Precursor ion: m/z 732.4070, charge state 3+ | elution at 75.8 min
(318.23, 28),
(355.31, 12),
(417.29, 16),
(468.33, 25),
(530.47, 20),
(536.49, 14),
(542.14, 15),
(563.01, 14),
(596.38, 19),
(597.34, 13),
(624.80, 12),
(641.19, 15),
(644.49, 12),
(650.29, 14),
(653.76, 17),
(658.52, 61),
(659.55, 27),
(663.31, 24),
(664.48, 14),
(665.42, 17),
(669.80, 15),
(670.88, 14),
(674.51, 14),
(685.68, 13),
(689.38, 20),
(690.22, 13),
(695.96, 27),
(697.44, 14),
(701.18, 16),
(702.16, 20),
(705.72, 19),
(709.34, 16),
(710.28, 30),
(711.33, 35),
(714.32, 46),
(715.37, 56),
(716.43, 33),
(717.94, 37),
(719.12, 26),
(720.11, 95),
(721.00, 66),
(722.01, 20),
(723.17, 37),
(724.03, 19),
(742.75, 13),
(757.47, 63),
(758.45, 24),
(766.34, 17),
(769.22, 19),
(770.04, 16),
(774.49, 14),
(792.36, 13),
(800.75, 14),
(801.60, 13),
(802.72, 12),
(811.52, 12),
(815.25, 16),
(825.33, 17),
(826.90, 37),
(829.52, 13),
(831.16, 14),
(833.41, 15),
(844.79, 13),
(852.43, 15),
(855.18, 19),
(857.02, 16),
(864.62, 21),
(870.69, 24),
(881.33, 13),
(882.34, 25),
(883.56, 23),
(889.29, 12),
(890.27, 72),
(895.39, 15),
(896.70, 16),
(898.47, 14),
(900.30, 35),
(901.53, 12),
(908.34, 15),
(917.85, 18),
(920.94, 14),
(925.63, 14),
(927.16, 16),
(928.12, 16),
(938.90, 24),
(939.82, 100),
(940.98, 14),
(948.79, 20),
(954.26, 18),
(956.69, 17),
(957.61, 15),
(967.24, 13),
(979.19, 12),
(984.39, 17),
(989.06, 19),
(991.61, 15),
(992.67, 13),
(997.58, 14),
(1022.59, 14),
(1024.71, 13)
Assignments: 318.23 [y3+] | 355.31 [b4+] | 417.29 [y4+] | 468.33 [b5+] | 530.47 [y5+] | 536.49 [y10++] | 563.01 [b11++] | 596.38 [b6+] | 658.52 [y6+] | 659.55 [y6+ isotope] | 663.31 [b13++] | 720.11 [b14++] | 757.47 [y7+] | 758.45 [y7+ isotope] | 825.33 [b8+] | 833.41 [b16++] | 870.69 [y8+] | 882.34 [b9+] | 890.27 [b17++] | 939.82 [b18++] | 956.69 [y18++]
Best match: AIVALQNDGIESNLVQLVNGK
Match confidence: 0.99
Other contenders: nothing close
Formula: C95H163N27O32; Explained intensity: 32%; Backbone bonds with an ion: 13 of 20; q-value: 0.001; Organism: Clostridioides difficile; Measured neutral mass: 2194.199 Da; Residues the ladder does not order: A1-V3, N7-D8, I10-E11, S12-N13, N19-K21

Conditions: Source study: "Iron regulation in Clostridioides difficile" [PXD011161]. Sample organism: Clostridioides difficile 050-P50-2011. Conditions of this sample: material: cells (cytoplasmic proteome); genotype: wild type; treatment: low iron; dose: 0.2 µM iron; time: exponential growth phase; medium: Clostridium difficile minimal medium (CDMM). Protein digestion was performed with trypsin. Mass spectrometer: LTQ Orbitrap Elite. Fragmentation method: CID. Fragment tolerance: 0.5 m/z.